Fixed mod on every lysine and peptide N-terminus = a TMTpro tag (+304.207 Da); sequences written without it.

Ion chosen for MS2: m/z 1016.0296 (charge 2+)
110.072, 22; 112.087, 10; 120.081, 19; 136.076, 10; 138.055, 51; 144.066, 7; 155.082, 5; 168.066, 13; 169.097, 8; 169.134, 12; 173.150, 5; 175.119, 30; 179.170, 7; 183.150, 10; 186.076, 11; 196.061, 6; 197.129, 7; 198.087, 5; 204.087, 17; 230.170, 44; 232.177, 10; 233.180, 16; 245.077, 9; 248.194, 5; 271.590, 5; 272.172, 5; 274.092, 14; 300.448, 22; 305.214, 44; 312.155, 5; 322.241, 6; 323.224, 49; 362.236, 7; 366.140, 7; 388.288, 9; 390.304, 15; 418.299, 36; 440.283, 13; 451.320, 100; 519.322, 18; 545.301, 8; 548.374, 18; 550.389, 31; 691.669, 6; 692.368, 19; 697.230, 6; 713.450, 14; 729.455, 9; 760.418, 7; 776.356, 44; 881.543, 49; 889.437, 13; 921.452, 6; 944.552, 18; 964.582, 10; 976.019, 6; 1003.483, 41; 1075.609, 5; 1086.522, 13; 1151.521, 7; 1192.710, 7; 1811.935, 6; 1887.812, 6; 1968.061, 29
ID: LY(ph)DLNM(ox)PAYVK (confident, 99%)
Modified residues: phosphorylation on Y2 and oxidation on M6 | Elemental formula: C78[13C]14H146N15[15N]4O27PS | Calculated mass: 2030.0445 Da | Backbone bonds with an ion: 8 of 10 | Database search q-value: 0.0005 | Source protein: SH2/SH3 adapter protein NCK1 (NCK1, P16333) | Location: 104-114 | Species: Homo sapiens | Precursor neutral mass: 2030.045 Da | Stretches of unproven order: Y2-D3, P7-A8
Peak annotations: {"451.32": "y1", "550.39": "y2", "713.45": "y3", "881.54": "y5", "418.30": "b1", "776.36": "b3", "889.44": "b4", "1003.48": "b5", "964.58": "y6-CH4SO", "1086.52": "b6-CH4SO", "390.30": "a1", "136.08": "imm(Y)", "305.21": "tag ion"}

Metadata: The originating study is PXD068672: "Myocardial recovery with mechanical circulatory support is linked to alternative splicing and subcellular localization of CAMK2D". Organism(s): Homo sapiens. The sample: material: left ventricular myocardium. Protein cleavage by trypsin. Mass spectrometer: Q Exactive HF-X. Charge deconvolution was applied to those fragments whose charge was readable.